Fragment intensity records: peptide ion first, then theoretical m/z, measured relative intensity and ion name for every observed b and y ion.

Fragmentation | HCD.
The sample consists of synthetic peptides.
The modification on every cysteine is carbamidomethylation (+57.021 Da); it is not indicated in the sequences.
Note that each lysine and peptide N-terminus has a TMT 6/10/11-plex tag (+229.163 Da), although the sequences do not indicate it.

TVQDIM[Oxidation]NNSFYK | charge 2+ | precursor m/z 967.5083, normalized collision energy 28
331.218 ... 320 (b1)
376.276 ... 540 (y1)
430.286 ... 360 (b2)
539.339 ... 310 (y2)
558.345 ... 280 (b3)
673.372 ... 1000 (b4)
686.407 ... 180 (y3)
773.440 ... 160 (y4)
786.456 ... 330 (b5)
887.482 ... 140 (y5)
933.491 ... 90 (b6)
1001.525 ... 200 (y6)
1047.534 ... 40 (b7)
1148.561 ... 90 (y7)
1248.609 ... 30 (b9)
1261.645 ... 180 (y8)
1376.672 ... 40 (y9)
1504.730 ... 50 (y10)

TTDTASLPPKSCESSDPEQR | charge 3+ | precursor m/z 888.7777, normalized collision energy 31
175.119 ... 60 (y1)
303.178 ... 160 (y2)
331.218 ... 40 (b1)
432.266 ... 10 (b2)
529.273 ... 1000 (y4)
547.292 ... 150 (b3)
648.340 ... 20 (b4)
719.377 ... 40 (b5)
731.332 ... 10 (y6)
735.932 ... 40 (b10(2+))
779.448 ... 20 (b11(2+))
806.409 ... 120 (b6)
818.364 ... 30 (y7)
824.894 ... 20 (y12(2+))
873.420 ... 280 (y13(2+))
919.493 ... 180 (b7)
923.985 ... 50 (b13(2+))
929.962 ... 10 (y14(2+))
967.501 ... 20 (b14(2+))
973.478 ... 20 (y15(2+))
1008.997 ... 20 (y16(2+))
1059.520 ... 120 (y17(2+))
1068.530 ... 940 (b16(2+))
1181.578 ... 80 (b18(2+))
1194.469 ... 20 (y10)
1245.607 ... 50 (b19(2+))
1745.833 ... 10 (y13)

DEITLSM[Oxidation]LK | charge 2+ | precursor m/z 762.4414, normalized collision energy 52
345.197 ... 840 (b1)
376.276 ... 190 (y1)
474.240 ... 1000 (b2)
489.360 ... 80 (y2)
587.324 ... 310 (b3)
688.371 ... 250 (b4)
801.456 ... 60 (b5)
888.488 ... 30 (b6)

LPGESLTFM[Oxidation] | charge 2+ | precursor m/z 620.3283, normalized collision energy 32
166.053 ... 1000 (y1)
313.122 ... 730 (y2)
343.254 ... 430 (b1)
414.169 ... 120 (y3)
497.328 ... 50 (b3)
626.371 ... 430 (b4)
713.403 ... 720 (b5)
826.487 ... 690 (b6)
927.535 ... 860 (b7)
1074.603 ... 150 (b8)

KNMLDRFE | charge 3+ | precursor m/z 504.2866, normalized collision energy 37
148.060 ... 210 (y1)
294.218 ... 150 (b1(2+))
295.129 ... 180 (y2)
351.239 ... 280 (b2(2+))
416.759 ... 390 (b3(2+))
451.230 ... 560 (y3)
473.301 ... 270 (b4(2+))
530.815 ... 1000 (b5(2+))
566.257 ... 100 (y4)
587.428 ... 20 (b1)
701.471 ... 10 (b2)
810.381 ... 80 (y6)
924.424 ... 130 (y7)
1060.623 ... 20 (b5)

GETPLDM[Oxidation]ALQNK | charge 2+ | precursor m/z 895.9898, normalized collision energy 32
287.192 ... 90 (b1)
376.276 ... 270 (y1)
416.234 ... 480 (b2)
490.319 ... 320 (y2)
517.282 ... 630 (b3)
614.335 ... 10 (b4)
618.377 ... 290 (y3)
637.852 ... 40 (y9(2+))
727.419 ... 140 (b5)
731.461 ... 190 (y4)
802.498 ... 160 (y5)
842.446 ... 1000 (b6)
949.534 ... 170 (y6)
989.481 ... 50 (b7)
1060.518 ... 50 (b8)
1064.561 ... 50 (y7)
1173.602 ... 50 (b9)
1274.698 ... 120 (y9)
1301.661 ... 40 (b10)
1375.745 ... 30 (y10)
1415.704 ... 30 (b11)

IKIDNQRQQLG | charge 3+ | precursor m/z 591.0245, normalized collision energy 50
189.123 ... 90 (y2)
343.254 ... 440 (b1)
350.760 ... 470 (b2(2+))
407.302 ... 140 (b3(2+))
464.815 ... 1000 (b4(2+))
521.837 ... 330 (b5(2+))
585.866 ... 250 (b6(2+))
601.342 ... 110 (y5)
729.400 ... 90 (y6)
843.443 ... 560 (y7)
928.623 ... 40 (b4)
958.470 ... 60 (y8)
1071.554 ... 70 (y9)

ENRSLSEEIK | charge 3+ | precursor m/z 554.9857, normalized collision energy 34
315.182 ... 212 (b3(2+))
358.698 ... 121 (b4(2+))
376.276 ... 636 (y1)
415.240 ... 91 (b5(2+))
489.360 ... 485 (y2)
523.277 ... 333 (b7(2+))
587.799 ... 364 (b8(2+))
618.402 ... 364 (y3)
644.341 ... 151 (b9(2+))
652.872 ... 1000 (y9(2+))
747.445 ... 121 (y4)
834.477 ... 151 (y5)

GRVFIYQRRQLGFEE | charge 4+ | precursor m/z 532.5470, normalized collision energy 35
148.060 ... 1000 (y1)
222.150 ... 567 (b2(2+))
271.684 ... 54 (b3(2+))
287.192 ... 54 (b1)
345.218 ... 27 (b4(2+))
401.760 ... 54 (b5(2+))
417.250 ... 81 (b8(3+))
469.284 ... 189 (b9(3+))
483.292 ... 27 (b6(2+))
511.970 ... 54 (b10(3+))
547.321 ... 54 (b7(2+))
549.665 ... 54 (b11(3+))
568.672 ... 162 (b12(3+))
581.802 ... 54 (y9(2+))
614.332 ... 54 (y14(3+))
617.695 ... 135 (b13(3+))
660.709 ... 270 (b14(3+))
663.333 ... 216 (y10(2+))
719.875 ... 243 (y11(2+))
793.410 ... 243 (y12(2+))
842.944 ... 216 (y13(2+))
878.437 ... 54 (y7)